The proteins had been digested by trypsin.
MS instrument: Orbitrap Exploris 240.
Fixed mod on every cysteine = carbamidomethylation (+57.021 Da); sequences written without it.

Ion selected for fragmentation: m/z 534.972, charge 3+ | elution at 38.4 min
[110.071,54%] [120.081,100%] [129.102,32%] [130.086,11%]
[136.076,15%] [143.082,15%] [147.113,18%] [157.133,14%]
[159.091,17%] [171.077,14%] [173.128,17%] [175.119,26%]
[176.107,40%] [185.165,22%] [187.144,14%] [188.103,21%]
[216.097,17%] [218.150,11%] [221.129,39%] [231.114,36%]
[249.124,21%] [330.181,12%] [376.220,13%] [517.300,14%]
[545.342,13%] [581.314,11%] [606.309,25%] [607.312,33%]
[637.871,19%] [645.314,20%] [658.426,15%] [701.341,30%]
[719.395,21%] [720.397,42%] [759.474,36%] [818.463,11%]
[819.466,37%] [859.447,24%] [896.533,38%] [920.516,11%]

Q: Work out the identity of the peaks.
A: 175.119 (y1 +R) | 545.342 (y5) | 658.426 (y6 +I) | 759.474 (y7 +T) | 896.533 (y8 +H) | 517.300 (y9^2 +H) | 637.871 (y12^2 +GAI) | 216.097 (b2 +NT) | 188.103 (a2) | 110.071 (imm H)

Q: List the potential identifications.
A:
1) NTLGAIHHTIAVTVR | 0.99

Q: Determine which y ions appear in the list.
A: y1, y5, y6, y7, y8, y9 and y12.

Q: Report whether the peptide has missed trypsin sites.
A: No missed sites.